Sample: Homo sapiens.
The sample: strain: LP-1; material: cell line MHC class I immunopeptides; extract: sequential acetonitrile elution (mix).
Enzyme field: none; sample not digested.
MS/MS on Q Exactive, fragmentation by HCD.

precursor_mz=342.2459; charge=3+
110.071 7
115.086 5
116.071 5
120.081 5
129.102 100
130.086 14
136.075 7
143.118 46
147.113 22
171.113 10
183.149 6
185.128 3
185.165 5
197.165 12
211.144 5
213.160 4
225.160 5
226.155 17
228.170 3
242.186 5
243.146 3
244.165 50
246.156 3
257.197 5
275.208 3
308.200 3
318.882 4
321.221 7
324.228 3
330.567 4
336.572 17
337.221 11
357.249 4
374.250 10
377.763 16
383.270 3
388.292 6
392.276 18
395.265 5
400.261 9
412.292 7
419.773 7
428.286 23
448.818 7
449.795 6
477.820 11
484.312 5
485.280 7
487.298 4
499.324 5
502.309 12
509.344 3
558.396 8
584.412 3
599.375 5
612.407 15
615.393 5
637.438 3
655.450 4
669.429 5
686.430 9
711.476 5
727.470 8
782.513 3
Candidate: KLPKGILKK, 85%; else KIVAPKKIK, 10%
PTMs: none; Elemental formula: C49H93N13O10; Precursor error: -0.9 ppm; Matched intensity: 33%; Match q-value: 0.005; Protein match: NUAK family SNF1-like kinase 2 (NUAK2, Q9H093); Protein's organism: Homo sapiens; Measured neutral mass: 1023.716 Da
Fragment assignments, assuming the first: 129.102 is y1-H2O, 130.086 is y1-NH3, 147.113 is y1, 225.160 is b2-NH3, 242.186 is b2, 257.197 is y2-H2O, 275.208 is y2, 336.572 is parent-NH3+++, 388.292 is y3, 392.276 is y7++, 448.818 is y8++, 558.396 is y5, 637.438 is b6
Looks chimeric with: KVLALQARK, 3+, precursor 342.90. Ions: 228.170 is b2, 374.250 is y3, 412.292 is b4, 502.309 is y4, 615.393 is y5, 686.430 is y6